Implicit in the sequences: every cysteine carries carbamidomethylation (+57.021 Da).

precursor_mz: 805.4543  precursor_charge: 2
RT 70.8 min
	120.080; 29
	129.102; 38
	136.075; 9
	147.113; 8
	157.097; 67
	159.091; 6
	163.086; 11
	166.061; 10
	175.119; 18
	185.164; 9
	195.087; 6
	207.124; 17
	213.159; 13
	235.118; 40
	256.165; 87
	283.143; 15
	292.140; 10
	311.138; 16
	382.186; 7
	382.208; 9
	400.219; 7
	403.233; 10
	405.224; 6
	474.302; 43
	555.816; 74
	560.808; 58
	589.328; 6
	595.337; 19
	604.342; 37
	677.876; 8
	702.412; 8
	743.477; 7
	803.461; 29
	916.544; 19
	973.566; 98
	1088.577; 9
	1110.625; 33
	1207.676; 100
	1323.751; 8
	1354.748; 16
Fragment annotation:
120.080,immonium F
129.102,a1
157.097,b1
175.119,y1
185.164,int. LV-CO
195.087,int. HG
207.124,int. PH-CO
213.159,int. LV
235.118,int. PH
256.165,b2
292.140,int. PHG
382.186,int. FPH
403.233,b3
405.224,int. PHGI
474.302,y4
555.816,y10++
589.328,y5
595.337,y11-H2O++
604.342,y11++
677.876,y12++
702.412,y6
803.461,y7
916.544,y8
973.566,y9
1110.625,y10
1207.676,y11
1354.748,y12
Likeliest peptide: (carb)-IVFPHGITLDLVSR (99%)
Molecular formula: C74H120N20O20 | Mass error: -2.9 ppm | Cleavages seen: 11 of 13 | Protein match: Prolow-density lipoprotein receptor-related protein 1 (LRP1, Q07954) | Species: Homo sapiens | Order not shown by the fragments: L11-S13

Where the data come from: The sample comes from Homo sapiens. Sample details: clinical group: histologically normal; time: adult; material: monocytes; extract: basic reversed-phase peptide fractionation; method: basic reversed-phase fractionation, LTQ Orbitrap Elite; fraction: 06. Digestion was done with trypsin. Ion dissociation was performed by HCD.